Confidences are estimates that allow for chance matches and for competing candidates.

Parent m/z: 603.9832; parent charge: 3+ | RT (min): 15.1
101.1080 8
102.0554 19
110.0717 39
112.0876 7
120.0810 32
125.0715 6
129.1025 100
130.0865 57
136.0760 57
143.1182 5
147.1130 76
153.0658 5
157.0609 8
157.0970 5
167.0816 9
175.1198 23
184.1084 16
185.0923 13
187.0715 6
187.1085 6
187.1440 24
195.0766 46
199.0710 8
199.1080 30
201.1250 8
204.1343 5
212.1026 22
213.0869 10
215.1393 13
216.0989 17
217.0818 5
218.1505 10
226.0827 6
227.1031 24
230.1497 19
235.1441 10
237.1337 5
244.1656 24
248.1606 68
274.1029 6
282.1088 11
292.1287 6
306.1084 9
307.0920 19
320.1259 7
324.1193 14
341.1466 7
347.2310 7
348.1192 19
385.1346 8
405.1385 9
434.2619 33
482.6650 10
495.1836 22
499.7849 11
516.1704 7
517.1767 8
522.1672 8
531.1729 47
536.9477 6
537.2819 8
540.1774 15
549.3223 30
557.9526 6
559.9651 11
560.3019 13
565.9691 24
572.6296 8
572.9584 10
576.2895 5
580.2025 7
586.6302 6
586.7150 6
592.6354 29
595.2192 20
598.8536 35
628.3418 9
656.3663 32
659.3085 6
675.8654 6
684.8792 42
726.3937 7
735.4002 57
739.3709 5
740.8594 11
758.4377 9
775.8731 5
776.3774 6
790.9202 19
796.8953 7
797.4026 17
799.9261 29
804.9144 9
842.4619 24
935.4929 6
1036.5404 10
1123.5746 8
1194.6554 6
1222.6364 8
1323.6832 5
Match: NPETGDVVRPPVDSVTK
Conf.: very strong, 99%
Chemical formula: C77H128N22O28
Precursor error: +0.5 ppm
Bond coverage: 13 of 16
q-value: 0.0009
Neutral mass: 1808.928 Da
Fragment matches:
- y1, 147.11
- y2, 248.16
- y3, 347.23
- y4, 434.26
- y8, 842.46
- y9^2+, 499.78
- y10^2+, 549.32
- y11^2+, 598.85
- y12^2+, 656.37
- y13^2+, 684.88
- y14^2+, 735.40
- y15^2+, 799.93
- y16^3+, 565.97
- b2, 212.10
- b3, 341.15
- y1-18, 129.10
- y1-17, 130.09
- y2-18, 230.15
- y13-18^2+, 675.87
- y14-18^2+, 726.39
- y15-18^2+, 790.92
- b2-17, 195.08
- b3-17, 324.12
- a2, 184.11
- TGD internal, 274.10
- K immonium, 101.11
- E immonium, 102.06
- R-17 immonium, 112.09

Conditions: For digestion, trypsin was used. Acquired on Q Exactive HF.